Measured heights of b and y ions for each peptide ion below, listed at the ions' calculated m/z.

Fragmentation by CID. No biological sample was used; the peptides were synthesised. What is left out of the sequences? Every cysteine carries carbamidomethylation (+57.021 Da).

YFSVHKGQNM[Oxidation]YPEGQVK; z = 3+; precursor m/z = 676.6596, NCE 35
- 311.139: 8 (b2)
- 329.182: 2 (y6^2)
- 398.171: 4 (b3)
- 431.261: 5 (y4)
- 531.262: 4 (b9^2)
- 541.253: 2 (y9^2)
- 560.304: 2 (y5)
- 604.779: 2 (b10^2)
- 605.282: 3 (y10^2)
- 633.793: 1 (y11^2)
- 634.298: 4 (b5)
- 657.357: 32 (y6)
- 686.311: 2 (b11^2)
- 697.840: 11 (y12^2)
- 734.838: 6 (b12^2)
- 762.393: 2 (b6)
- 766.370: 40 (y13^2)
- 799.359: 4 (b13^2)
- 815.904: 15 (y14^2)
- 819.415: 1 (b7)
- 820.420: 9 (y7)
- 827.870: 12 (b14^2)
- 859.420: 100 (y15^2)
- 891.899: 5 (b15^2)
- 932.954: 7 (y16^2)
- 941.433: 5 (b16^2)
- 947.473: 2 (b8)
- 967.455: 2 (y8)
- 1061.516: 4 (b9)
- 1266.578: 2 (y11)

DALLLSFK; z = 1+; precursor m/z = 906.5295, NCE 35
- 294.181: 11 (y2)
- 300.155: 39 (b3)
- 381.213: 84 (y3)
- 413.239: 53 (b4)
- 494.297: 72 (y4)
- 526.324: 26 (b5)
- 607.381: 58 (y5)
- 613.356: 27 (b6)
- 720.465: 32 (y6)
- 760.424: 7 (b7)
- 791.503: 100 (y7)

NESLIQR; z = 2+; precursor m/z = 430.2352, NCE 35
- 175.119: 7 (y1)
- 244.093: 45 (b2)
- 303.178: 15 (y2)
- 331.125: 7 (b3)
- 373.214: 3 (y6^2)
- 416.262: 30 (y3)
- 444.209: 4 (b4)
- 529.346: 19 (y4)
- 557.293: 6 (b5)
- 616.378: 100 (y5)
- 685.352: 3 (b6)
- 745.420: 1 (y6)

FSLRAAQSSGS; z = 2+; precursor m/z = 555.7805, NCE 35
- 163.071: 3 (y2)
- 235.108: 2 (b2)
- 250.103: 3 (y3)
- 337.135: 17 (y4)
- 387.716: 3 (b7^2)
- 431.233: 5 (b8^2)
- 438.730: 1 (y9^2)
- 465.194: 30 (y5)
- 474.749: 70 (b9^2)
- 503.259: 100 (b10^2)
- 536.231: 3 (y6)
- 575.330: 6 (b5)
- 607.268: 4 (y7)
- 646.367: 25 (b6)
- 763.369: 5 (y8)
- 774.426: 69 (b7)
- 861.458: 21 (b8)
- 876.453: 6 (y9)
- 948.490: 35 (b9)
- 963.485: 1 (y10)
- 1005.511: 5 (b10)

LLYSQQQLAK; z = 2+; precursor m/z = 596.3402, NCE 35
- 218.150: 6 (y2)
- 227.175: 20 (b2)
- 331.234: 6 (y3)
- 358.208: 1 (y6^2)
- 390.239: 10 (b3)
- 459.293: 12 (y4)
- 477.271: 3 (b4)
- 483.256: 100 (y8^2)
- 539.798: 10 (y9^2)
- 587.351: 35 (y5)
- 605.329: 3 (b5)
- 715.410: 13 (y6)
- 733.388: 4 (b6)
- 802.442: 48 (y7)
- 861.446: 5 (b7)
- 965.505: 72 (y8)
- 974.531: 8 (b8)
- 1045.568: 11 (b9)

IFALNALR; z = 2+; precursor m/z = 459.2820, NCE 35
- 175.119: 6 (y1)
- 261.160: 41 (b2)
- 288.203: 6 (y2)
- 329.206: 2 (y6^2)
- 332.197: 17 (b3)
- 359.240: 6 (y3)
- 402.740: 5 (y7^2)
- 445.281: 12 (b4)
- 473.283: 20 (y4)
- 559.324: 3 (b5)
- 586.367: 20 (y5)
- 630.361: 2 (b6)
- 657.404: 100 (y6)
- 743.445: 2 (b7)
- 804.473: 9 (y7)

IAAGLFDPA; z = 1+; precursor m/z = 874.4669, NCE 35
- 313.187: 3 (b4)
- 426.271: 8 (b5)
- 449.203: 1 (y4)
- 573.340: 18 (b6)
- 619.309: 4 (y6)
- 688.366: 100 (b7)
- 690.346: 11 (y7)
- 761.383: 1 (y8)
- 785.419: 2 (b8)

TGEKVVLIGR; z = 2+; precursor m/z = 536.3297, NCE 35
- 159.076: 3 (b2)
- 175.119: 4 (y1)
- 232.140: 10 (y2)
- 258.145: 3 (b5^2)
- 288.119: 9 (b3)
- 345.224: 19 (y3)
- 392.774: 18 (y7^2)
- 416.214: 14 (b4)
- 457.295: 4 (y8^2)
- 458.309: 38 (y4)
- 485.806: 13 (y9^2)
- 515.282: 40 (b5)
- 557.377: 100 (y5)
- 614.351: 12 (b6)
- 656.445: 79 (y6)
- 727.435: 7 (b7)
- 784.540: 16 (y7)
- 840.519: 8 (b8)
- 897.540: 2 (b9)
- 913.583: 2 (y8)